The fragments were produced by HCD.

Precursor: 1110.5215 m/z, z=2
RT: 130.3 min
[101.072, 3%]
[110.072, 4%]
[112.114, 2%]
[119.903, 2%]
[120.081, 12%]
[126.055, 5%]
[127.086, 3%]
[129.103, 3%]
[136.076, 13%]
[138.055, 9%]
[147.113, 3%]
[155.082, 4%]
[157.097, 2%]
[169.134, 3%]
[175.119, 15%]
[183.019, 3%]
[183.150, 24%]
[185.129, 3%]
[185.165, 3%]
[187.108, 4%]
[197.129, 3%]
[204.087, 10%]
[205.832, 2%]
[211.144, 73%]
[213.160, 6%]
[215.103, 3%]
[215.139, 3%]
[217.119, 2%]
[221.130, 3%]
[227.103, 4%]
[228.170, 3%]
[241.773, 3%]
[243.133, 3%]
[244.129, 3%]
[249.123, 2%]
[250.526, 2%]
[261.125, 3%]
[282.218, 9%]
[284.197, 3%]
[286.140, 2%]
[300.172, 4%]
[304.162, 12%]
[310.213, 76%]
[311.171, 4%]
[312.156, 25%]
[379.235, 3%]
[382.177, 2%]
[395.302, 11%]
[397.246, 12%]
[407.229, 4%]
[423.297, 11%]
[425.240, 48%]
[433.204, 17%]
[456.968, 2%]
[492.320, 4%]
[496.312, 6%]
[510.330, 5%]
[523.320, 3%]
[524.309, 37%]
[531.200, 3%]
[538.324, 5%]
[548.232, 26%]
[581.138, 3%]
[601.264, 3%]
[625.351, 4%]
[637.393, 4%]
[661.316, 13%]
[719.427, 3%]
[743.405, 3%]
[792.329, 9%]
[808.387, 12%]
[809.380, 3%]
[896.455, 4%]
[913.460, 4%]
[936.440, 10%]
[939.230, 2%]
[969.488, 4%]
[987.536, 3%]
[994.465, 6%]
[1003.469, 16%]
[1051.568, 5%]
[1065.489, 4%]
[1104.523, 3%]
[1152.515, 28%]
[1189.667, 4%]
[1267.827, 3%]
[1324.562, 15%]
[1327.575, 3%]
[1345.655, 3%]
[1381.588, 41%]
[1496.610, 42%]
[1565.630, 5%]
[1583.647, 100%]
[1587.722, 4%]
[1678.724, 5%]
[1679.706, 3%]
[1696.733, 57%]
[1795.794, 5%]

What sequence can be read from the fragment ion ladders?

Precursor (2+) at m/z 1110.5215: neutral mass 2219.028 Da.

Reading from the C-terminal end, the y series starts at water plus a proton (19.018):
y1 175.119: +156.101 = R
y2 304.162: +129.043 = E
y3 433.204: +129.042 = E
y4 548.232: +115.028 = D
y5 661.316: +113.084 = L/I
y6 808.387: +147.071 = F
y7 936.440: +128.053 = Q
y8 1065.489: +129.049 = E
y9 1152.515: +87.026 = S
y11 1324.562: +172.047 = a gap that may be D + G (this step gives no order)
y12 1381.588: +57.026 = G
y13 1496.610: +115.022 = D
y14 1583.647: +87.037 = S
y15 1696.733: +113.086 = L/I
y16 1795.794: +99.061 = V
From the final y ion to the whole peptide (MH+): 424.24 = an unread stretch

The b series is read from the N-terminus and starts from a proton (1.007):
b2 215.103: +214.096 = a gap that may be D + V (this step gives no order)
b3 312.156: +97.053 = P
b4 425.240: +113.084 = L/I
b5 524.309: +99.069 = V
b6 637.393: +113.084 = L/I

Reading, N- to C-terminus: (214.096 Da)PLVLSDG(172.047 Da)SEQFLDEER (unresolved stretches are given as masses). Each L may be isoleucine.

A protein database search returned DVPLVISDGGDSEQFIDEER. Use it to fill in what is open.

214.096 Da is DV, whose residues add up to 214.095.
172.047 Da is GD, whose residues add up to 172.048.
Peptide mass: 2219.023 Da (calculated).

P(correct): 0.99
Peaks accounted for: {"immonium Q": 101.07, "immonium F": 120.08, "int VP-28": 169.13, "y1": 175.12, "int PL-28": 183.15, "int LV-28": 185.17, "a2": 187.11, "int VP": 197.13, "int PL": 211.14, "int LV": 213.16, "b2": 215.10, "y2": 304.16, "int VPL": 310.21, "b3": 312.16, "a4": 397.25, "b4-18": 407.23, "int PLVI": 423.30, "b4": 425.24, "y3": 433.20, "a5": 496.31, "int PLVIS": 510.33, "b5": 524.31, "y4-17": 531.20, "y4": 548.23, "b6": 637.39, "y5": 661.32, "y14^2+": 792.33, "y6": 808.39, "y7": 936.44, "y18-18^2+": 994.47, "y18^2+": 1003.47, "y8": 1065.49, "y9": 1152.52, "y11": 1324.56, "y12": 1381.59, "y13": 1496.61, "y14-18": 1565.63, "y14": 1583.65, "y15-18": 1678.72, "y15-17": 1679.71, "y15": 1696.73, "y16": 1795.79}